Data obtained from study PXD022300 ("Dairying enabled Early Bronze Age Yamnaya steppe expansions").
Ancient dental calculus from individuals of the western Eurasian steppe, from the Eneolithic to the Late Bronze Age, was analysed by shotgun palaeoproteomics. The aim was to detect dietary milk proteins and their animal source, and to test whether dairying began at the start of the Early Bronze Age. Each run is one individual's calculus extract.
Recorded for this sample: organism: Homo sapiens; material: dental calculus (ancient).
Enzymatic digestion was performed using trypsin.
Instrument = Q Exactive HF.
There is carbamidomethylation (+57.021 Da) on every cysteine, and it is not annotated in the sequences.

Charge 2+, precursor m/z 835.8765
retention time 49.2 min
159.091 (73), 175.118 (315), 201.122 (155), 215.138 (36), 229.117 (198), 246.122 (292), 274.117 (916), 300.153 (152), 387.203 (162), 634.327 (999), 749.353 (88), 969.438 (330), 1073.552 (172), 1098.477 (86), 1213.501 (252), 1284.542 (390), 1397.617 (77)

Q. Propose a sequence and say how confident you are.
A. SWLADEGYDPAYGAR (0.99)

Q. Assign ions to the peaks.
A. y6 = 634.33; b2 = 274.12; y12 = 1284.54; y9 = 969.44; y1 = 175.12; a2 = 246.12; y11 = 1213.50; b3 = 387.20; internal LAD = 300.15; y7 = 749.35; y10 = 1098.48; y13 = 1397.62; immonium W = 159.09